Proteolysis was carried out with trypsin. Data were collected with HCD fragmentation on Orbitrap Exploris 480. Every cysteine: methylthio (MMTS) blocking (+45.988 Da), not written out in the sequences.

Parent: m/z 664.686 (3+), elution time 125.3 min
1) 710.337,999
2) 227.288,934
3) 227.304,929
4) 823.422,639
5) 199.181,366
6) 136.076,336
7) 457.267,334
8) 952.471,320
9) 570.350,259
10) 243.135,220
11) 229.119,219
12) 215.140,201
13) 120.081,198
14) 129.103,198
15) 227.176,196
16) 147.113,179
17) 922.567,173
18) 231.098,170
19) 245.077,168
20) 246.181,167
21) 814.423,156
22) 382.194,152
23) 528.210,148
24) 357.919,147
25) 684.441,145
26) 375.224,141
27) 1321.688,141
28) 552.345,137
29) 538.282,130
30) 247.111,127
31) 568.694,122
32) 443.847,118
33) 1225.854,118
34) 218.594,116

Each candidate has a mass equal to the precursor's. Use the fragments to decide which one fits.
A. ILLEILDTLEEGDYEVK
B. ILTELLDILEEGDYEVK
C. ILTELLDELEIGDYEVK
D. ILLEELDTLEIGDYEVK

Best fit: C
b and y ions with a match: 6 for A, 8 for B, 10 for C and 8 for D.

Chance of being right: 0.99
Matched peaks:
y(1): 147.113
y(2): 246.181
y(3): 375.224
y(4): 538.282
y(6): 710.337
y(7): 823.422
y(8): 952.471
b(2): 227.176
b(4): 457.267
b(5): 570.350
y(1)-H2O: 129.103
b(5)-H2O: 552.345
a(2): 199.181
LT internal: 215.140
LD internal: 229.119
TE internal: 231.098
EL internal: 243.135
DE internal: 245.077
imm Y: 136.076